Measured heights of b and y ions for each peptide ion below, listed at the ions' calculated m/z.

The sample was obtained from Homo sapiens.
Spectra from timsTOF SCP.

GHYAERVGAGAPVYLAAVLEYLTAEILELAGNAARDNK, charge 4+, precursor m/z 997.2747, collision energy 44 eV
188.595 / 4 "y3++"
261.156 / 62 "y2"
358.151 / 45 "b3"
429.188 / 56 "b4"
532.284 / 46 "y4"
535.262 / 45 "b11++"
558.231 / 36 "b5"
583.789 / 61 "b12++"
603.321 / 22 "y5"
633.323 / 51 "b13++"
674.358 / 36 "y6"
714.332 / 42 "b6"
714.855 / 72 "b14++"
757.402 / 40 "y14++"
771.397 / 62 "b15++"
792.921 / 34 "y15++"
806.915 / 63 "b16++"
813.400 / 9 "b7"
842.434 / 60 "b17++"
843.444 / 37 "y16++"
845.422 / 56 "y8"
891.968 / 100 "b18++"
899.987 / 43 "y17++"
916.460 / 28 "y9"
948.510 / 35 "b19++"
981.518 / 29 "y18++"
1013.031 / 33 "b20++"
1046.039 / 52 "y19++"
1069.517 / 54 "b11"
1102.582 / 5 "y20++"
1152.116 / 28 "y21++"
1187.634 / 73 "y22++"
1223.153 / 32 "y23++"
1428.702 / 13 "b14"

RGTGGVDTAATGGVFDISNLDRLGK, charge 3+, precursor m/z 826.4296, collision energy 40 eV
317.218 / 53 "y3"
372.685 / 40 "b8++"
408.204 / 60 "b9++"
429.220 / 41 "b5"
443.723 / 55 "b10++"
451.756 / 44 "y8++"
473.319 / 43 "y4"
494.246 / 65 "b11++"
508.298 / 39 "y9++"
522.757 / 72 "b12++"
528.289 / 81 "b6"
551.268 / 81 "b13++"
565.812 / 65 "y10++"
588.346 / 52 "y5"
600.802 / 81 "b14++"
639.346 / 69 "y11++"
643.316 / 38 "b7"
674.336 / 100 "b15++"
688.880 / 56 "y12++"
701.430 / 51 "y6"
731.850 / 43 "b16++"
744.363 / 45 "b8"
745.902 / 54 "y14++"
788.392 / 47 "b17++"
796.426 / 49 "y15++"
815.401 / 22 "b9"
815.473 / 27 "y7"
831.908 / 54 "b18++"
831.944 / 47 "y16++"
886.438 / 58 "b10"
902.505 / 49 "y8"
987.485 / 44 "b11"
1015.589 / 32 "y9"
1044.507 / 30 "b12"
1101.528 / 22 "b13"
1130.616 / 37 "y10"
1200.597 / 24 "b14"
1277.685 / 25 "y11"
1462.692 / 10 "b16"

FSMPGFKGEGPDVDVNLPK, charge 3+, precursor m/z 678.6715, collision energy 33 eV
235.108 / 34 "b2"
244.166 / 71 "y2"
357.250 / 40 "y3"
366.148 / 74 "b3"
471.293 / 44 "y4"
498.772 / 28 "y9++"
520.222 / 38 "b5"
570.361 / 39 "y5"
685.388 / 44 "y6"
757.896 / 37 "y14++"
786.407 / 39 "y15++"
795.386 / 45 "b7"
834.933 / 100 "y16++"
899.483 / 41 "y8"
900.453 / 71 "y17++"
944.451 / 47 "b18++"
996.536 / 44 "y9"
1038.471 / 61 "b10"
1053.557 / 36 "y10"
1182.600 / 32 "y11"
1239.622 / 5 "y12"

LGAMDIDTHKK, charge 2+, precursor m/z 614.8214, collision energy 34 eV
242.150 / 68 "b3"
275.208 / 82 "y2"
373.190 / 80 "b4"
412.267 / 49 "y3"
488.217 / 100 "b5"
513.314 / 50 "y4"
601.301 / 15 "b6"
628.341 / 68 "y5"
741.425 / 75 "y6"
856.452 / 47 "y7"
954.435 / 61 "b9"
987.493 / 18 "y8"
1058.530 / 33 "y9"
1115.551 / 41 "y10"

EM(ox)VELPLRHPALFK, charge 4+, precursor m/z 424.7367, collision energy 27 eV
294.181 / 68 "y2"
376.154 / 52 "b3"
407.265 / 35 "y3"
478.302 / 95 "y4"
539.830 / 100 "y9++"
575.355 / 68 "y5"
660.893 / 77 "y11++"